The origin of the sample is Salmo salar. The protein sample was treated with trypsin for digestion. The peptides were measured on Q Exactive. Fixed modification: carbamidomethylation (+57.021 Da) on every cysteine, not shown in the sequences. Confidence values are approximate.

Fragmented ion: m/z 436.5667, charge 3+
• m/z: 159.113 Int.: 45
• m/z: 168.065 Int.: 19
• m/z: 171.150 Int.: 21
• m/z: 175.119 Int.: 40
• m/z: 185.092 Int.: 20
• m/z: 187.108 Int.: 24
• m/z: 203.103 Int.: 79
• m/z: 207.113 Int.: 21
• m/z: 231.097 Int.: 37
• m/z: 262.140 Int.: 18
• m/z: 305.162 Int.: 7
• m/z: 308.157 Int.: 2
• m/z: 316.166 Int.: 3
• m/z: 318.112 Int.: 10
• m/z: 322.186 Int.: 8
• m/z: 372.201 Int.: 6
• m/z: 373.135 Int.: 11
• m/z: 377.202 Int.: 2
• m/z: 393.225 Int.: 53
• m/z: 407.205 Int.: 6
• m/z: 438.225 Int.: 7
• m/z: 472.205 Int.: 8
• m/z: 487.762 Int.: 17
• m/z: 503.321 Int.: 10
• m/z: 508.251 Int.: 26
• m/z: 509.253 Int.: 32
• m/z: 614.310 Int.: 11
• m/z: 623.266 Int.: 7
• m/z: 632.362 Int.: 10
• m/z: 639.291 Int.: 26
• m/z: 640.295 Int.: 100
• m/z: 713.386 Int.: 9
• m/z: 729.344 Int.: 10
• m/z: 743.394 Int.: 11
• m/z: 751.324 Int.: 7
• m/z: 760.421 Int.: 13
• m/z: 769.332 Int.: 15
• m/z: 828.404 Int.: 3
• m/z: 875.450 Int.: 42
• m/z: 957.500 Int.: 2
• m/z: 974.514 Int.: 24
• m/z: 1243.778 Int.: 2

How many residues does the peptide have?
11 amino acid residues.

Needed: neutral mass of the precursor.
1306.678 Da, which is the difference m/z − 1.00728 multiplied by 3.

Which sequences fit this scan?
FSVVDQEKIDK - 99%

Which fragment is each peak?
875.450: y7, 974.514: y8, 207.113: a2, 262.140: y2, 487.762: y8 2+, 760.421: y6, 373.135: int(DQE), 743.394: y6-NH3, 503.321: y4, 632.362: y5, 472.205: int(VDQE), 438.225: y7 2+, 372.201: y6-NH3 2+, 316.166: b3-H2O, 957.500: y8-NH3

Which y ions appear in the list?
y2, y4, y5, y6, y7 and y8.

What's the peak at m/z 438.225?
m/z 438.225 = y7 2+; the last 7 residues (DQEKIDK), charge 2+.